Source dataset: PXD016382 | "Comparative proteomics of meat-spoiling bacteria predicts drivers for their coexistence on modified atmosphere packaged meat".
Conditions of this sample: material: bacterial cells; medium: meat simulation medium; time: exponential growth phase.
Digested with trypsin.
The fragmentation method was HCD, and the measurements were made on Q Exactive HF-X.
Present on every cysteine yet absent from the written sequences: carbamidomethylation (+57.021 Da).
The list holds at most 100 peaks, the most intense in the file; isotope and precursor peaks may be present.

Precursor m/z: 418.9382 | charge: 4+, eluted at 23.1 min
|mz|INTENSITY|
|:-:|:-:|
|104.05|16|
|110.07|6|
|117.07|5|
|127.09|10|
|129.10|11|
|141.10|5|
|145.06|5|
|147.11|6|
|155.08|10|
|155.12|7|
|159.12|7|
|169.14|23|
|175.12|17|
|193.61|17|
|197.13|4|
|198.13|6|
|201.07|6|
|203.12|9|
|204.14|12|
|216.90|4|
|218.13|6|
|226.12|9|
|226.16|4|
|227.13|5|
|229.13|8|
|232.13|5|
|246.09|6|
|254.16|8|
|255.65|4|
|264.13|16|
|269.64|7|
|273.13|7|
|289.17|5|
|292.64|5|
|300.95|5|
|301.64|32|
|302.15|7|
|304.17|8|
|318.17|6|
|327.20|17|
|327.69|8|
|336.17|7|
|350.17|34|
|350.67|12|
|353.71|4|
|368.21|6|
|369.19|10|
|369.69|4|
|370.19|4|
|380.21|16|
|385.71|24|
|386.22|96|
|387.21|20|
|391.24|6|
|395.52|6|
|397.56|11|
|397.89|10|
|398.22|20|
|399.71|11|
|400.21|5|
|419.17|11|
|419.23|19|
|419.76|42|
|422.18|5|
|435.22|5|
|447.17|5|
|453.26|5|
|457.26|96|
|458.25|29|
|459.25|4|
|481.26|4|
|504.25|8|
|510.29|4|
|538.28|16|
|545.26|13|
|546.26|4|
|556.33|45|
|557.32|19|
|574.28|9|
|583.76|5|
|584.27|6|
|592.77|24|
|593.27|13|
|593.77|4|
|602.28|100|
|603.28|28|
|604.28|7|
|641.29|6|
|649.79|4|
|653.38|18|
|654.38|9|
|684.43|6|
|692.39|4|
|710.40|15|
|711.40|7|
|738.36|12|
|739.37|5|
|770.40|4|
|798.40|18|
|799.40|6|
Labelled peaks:
- 147.11: y1
- 204.14: y2
- 504.25: y6
- 738.36: y8
- 369.69: y8^2
- 592.77: y12^2
- 395.52: y12^3
- 649.79: y13^2
- 145.06: b2
- 129.10: y1-18
- 583.76: y12-18^2
- 226.12: b3-18
- 117.07: a2
- 104.05: immonium M
- 110.07: immonium H
- 584.27: y12-18^2 isotope
- 593.27: y12^2 isotope
- 593.77: y12^2 2nd isotope
- 739.37: y8 isotope
Likeliest peptide: GSVMNPN[Ammonia-loss]DHPHGGGEGK
Confidence in the match: outside chance
Measured neutral mass: 1671.724 Da